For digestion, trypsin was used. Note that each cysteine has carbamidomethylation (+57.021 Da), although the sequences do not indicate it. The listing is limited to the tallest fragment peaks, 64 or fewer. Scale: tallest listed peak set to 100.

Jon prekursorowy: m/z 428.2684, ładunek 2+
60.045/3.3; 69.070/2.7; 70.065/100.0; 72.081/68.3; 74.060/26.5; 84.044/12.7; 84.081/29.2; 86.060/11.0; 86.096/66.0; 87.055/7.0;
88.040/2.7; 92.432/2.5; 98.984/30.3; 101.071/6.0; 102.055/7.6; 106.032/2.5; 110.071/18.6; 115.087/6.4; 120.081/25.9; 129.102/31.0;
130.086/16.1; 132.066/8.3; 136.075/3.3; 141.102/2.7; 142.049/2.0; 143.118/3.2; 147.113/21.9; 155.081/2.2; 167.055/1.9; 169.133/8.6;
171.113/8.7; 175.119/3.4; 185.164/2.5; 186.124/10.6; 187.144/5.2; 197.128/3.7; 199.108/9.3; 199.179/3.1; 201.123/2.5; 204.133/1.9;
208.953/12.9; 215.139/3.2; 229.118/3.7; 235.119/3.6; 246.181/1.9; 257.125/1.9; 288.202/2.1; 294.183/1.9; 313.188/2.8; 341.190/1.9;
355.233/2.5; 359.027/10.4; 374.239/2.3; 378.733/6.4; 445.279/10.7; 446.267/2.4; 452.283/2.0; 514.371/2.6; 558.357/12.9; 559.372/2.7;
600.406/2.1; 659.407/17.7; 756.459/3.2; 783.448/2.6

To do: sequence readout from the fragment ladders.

The precursor has m/z 428.2684 and charge 2+, which gives a neutral mass of 854.522 Da.

y series, C-terminal residue first, counted from water plus a proton (19.018):
y1 147.113: +128.095 = K
y2 246.181: +99.068 = V
y3 374.239: +128.058 = Q
y4 445.279: +71.040 = A
y5 558.357: +113.078 = L/I
y6 659.407: +101.050 = T
y7 756.459: +97.052 = P
Gap from the last y ion to MH+: 99.07 = V

For the matched peptide, VPTLAQVK, the calculated mass is 854.523 Da. The ladders do not distinguish L from I.

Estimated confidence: 99%
Assignments:
147.113  y(1)
246.181  y(2)
374.239  y(3)
445.279  y(4)
558.357  y(5)
659.407  y(6)
756.459  y(7)
378.733  y(7)++
197.128  b(2)
129.102  y(1)-H2O
130.086  y(1)-NH3
169.133  a(2)
171.113  internal PT-CO
187.144  internal TL-CO
199.108  internal PT
215.139  internal TL
313.188  internal LAQ
70.065  P immonium
72.081  V immonium
74.060  T immonium
84.044  Q-NH3 immonium
84.081  K-NH3 immonium
86.096  L/I immonium
101.071  Q immonium